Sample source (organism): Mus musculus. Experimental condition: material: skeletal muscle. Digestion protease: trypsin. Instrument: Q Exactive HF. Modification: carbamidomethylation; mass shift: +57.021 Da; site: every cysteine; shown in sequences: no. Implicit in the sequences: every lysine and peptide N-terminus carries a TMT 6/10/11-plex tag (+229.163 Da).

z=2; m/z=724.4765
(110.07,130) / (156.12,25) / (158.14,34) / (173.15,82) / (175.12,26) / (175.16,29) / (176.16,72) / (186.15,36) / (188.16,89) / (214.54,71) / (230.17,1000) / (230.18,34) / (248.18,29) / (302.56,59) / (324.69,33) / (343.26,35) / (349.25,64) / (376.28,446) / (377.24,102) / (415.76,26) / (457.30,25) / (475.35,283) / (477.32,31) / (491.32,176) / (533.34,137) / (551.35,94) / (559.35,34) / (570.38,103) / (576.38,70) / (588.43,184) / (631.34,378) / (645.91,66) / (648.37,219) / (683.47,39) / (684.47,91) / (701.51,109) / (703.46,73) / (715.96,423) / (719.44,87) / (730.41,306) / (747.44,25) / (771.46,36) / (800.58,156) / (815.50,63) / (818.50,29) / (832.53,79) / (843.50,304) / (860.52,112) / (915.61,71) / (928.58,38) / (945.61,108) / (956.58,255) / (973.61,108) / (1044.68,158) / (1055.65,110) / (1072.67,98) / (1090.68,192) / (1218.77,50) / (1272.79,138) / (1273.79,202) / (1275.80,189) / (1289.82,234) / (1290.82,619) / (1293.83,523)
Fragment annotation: 230.17 = intact tag, 376.28 = y1, 715.96 = parent-NH3(2+), 631.34 = b3-NH3, 730.41 = b4-NH3, 843.50 = b5-NH3, 475.35 = y2, 956.58 = b6-NH3, 648.37 = b3, 588.43 = y3, 1044.68 = a7, 800.58 = y5, 533.34 = b2, 860.52 = b5, 1055.65 = b7-NH3, 701.51 = y4, 945.61 = a6, 973.61 = b6, 377.24 = b1, 1072.67 = b7, 719.44 = a4, 832.53 = a5, 915.61 = y6, 349.25 = a1, 747.44 = b4
Putative peptide: FRDVIIVK 0.99
Modifications: only the fixed ones | Molecular formula: C63[13C]8H120N14[15N]2O15 | Calculated monoisotopic mass: 1446.9328 Da | Taxon: Mus musculus | Neutral mass: 1446.938 Da | Stretches of unproven order: none